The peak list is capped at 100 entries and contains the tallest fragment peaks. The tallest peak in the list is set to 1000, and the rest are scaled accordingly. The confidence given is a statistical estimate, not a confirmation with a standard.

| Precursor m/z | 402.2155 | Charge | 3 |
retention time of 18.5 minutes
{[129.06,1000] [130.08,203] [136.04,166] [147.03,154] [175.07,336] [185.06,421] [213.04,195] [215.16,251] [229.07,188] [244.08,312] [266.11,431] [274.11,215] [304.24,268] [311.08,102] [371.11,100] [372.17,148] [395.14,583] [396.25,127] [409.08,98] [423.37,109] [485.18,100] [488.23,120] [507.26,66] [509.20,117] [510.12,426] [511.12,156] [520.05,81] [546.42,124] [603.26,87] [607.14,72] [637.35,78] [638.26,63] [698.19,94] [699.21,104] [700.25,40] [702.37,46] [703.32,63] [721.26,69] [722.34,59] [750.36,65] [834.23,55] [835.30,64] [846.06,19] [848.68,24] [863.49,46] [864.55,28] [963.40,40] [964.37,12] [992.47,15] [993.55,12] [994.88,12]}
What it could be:
  IKELGGPDYGR [99%]
Modified residues: none
Elemental formula: C53H85N15O17
Calculated mass: 1203.6248 Da
Error: -0.1 ppm
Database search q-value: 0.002
Protein: Pre-mRNA-splicing factor ISY1 homolog (isy1.L, Q6GQ78)
Location: 91-101
Observed mass: 1203.625 Da
Fragment ions: imm Y at 136.04; y1 at 175.07; y2-17 at 215.16; y5^2 at 304.24; b3 at 371.11; y3 at 395.14; y3+i at 396.25; y4 at 510.12; y4+i at 511.12; y10^2 at 546.42; y5 at 607.14; y7-18 at 703.32; y7 at 721.26; y8 at 834.23; y9 at 963.40; y9+i at 964.37

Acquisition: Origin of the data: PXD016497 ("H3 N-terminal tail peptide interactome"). The sample comes from Xenopus laevis. Sample conditions: material: egg extract; extract: biotinylated H3.3 N-terminal tail peptide pull-down, streptavidin beads. The protease used was trypsin. Fragmentation: HCD; instrument: Orbitrap Fusion. Low-resolution MS/MS; allow 0.5 m/z on fragment masses.